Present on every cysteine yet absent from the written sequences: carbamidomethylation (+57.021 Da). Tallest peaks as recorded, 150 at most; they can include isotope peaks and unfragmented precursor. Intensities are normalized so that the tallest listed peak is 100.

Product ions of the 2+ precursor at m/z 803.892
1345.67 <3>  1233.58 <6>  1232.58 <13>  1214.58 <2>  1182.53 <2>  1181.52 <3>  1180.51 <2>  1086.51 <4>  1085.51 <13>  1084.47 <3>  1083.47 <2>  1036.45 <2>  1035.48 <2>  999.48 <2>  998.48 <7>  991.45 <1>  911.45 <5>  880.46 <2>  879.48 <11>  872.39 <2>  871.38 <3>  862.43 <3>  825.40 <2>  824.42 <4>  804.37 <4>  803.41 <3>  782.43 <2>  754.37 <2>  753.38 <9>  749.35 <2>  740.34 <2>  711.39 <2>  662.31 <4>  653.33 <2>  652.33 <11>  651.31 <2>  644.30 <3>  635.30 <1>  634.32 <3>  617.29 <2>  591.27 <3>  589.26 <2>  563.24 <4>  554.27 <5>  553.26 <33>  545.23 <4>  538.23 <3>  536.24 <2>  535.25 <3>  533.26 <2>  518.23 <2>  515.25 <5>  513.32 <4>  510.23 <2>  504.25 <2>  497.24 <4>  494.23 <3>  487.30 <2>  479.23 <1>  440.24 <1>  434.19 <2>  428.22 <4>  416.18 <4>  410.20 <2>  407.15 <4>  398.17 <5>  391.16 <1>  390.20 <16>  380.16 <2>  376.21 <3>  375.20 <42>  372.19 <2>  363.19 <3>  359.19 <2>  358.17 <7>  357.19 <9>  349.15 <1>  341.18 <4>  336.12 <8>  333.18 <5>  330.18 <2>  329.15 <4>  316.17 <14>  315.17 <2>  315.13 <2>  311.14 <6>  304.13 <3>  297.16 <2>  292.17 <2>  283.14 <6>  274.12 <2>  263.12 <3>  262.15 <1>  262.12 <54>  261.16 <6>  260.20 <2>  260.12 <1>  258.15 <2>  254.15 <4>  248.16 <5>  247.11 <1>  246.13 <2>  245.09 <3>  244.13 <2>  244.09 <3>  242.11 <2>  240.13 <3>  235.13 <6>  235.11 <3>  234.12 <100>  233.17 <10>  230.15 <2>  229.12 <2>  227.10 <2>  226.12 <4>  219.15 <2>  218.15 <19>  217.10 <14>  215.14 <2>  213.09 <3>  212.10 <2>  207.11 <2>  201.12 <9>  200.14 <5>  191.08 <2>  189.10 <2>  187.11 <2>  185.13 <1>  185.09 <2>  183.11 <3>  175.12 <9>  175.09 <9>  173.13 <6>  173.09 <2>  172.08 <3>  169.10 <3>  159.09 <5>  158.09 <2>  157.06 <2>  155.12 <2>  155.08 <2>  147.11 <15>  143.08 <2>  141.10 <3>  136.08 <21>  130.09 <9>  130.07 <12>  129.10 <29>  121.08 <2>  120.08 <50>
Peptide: NFIFSSSATVYGDAK
Confidence in the match: very strong
Chemical formula: C73H107N17O24
From protein: UDP-glucose 4-epimerase (galE, Q73LV9)
Location: 120-134
Species: Treponema denticola
Measured neutral mass: 1605.769 Da
Stretches of unproven order: N1-F2
Fragment assignments:
immonium F 120.08
immonium F M+1 121.08
y1-H2O 129.10
y1-NH3 130.09
immonium Y 136.08
y1 147.11
internal AT-H2O 155.08
internal AT 173.09
y2-H2O 200.14
y2-NH3 201.12
internal FS-CO 207.11
internal FS-H2O 217.10
y2 218.15
y2 M+1 219.15
internal FI-CO 233.17
a2 234.12
internal FS 235.11
a2 M+1 235.13
internal SAT-H2O 242.11
internal GDA 244.09
b2-NH3 245.09
internal SAT 260.12
internal FI 261.16
b2 262.12
b2 M+1 263.12
y3-H2O 315.17
y3 333.18
internal YGD 336.12
b3-H2O 357.19
b3-NH3 358.17
internal SATV 359.19
y4-H2O 372.19
b3 375.20
b3 M+1 376.21
y4 390.20
internal YGDA 407.15
y5-H2O 535.25
y5-NH3 536.24
y5 553.26
y5 M+1 554.27
y6-H2O 634.32
y6-NH3 635.30
y6 652.33
y6 M+1 653.33
y7 753.38
y8 824.42
y9 911.45
y10 998.48
y10 M+1 999.48
y11 1085.51
y11 M+1 1086.51
y12-H2O 1214.58
y12 1232.58
y12 M+1 1233.58
y13 1345.67

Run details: Taxonomy: Treponema denticola ATCC 35405. The sample: strain: ATCC 35405. Digestion: trypsin. The instrument in this experiment was Q Exactive; ions were fragmented by HCD.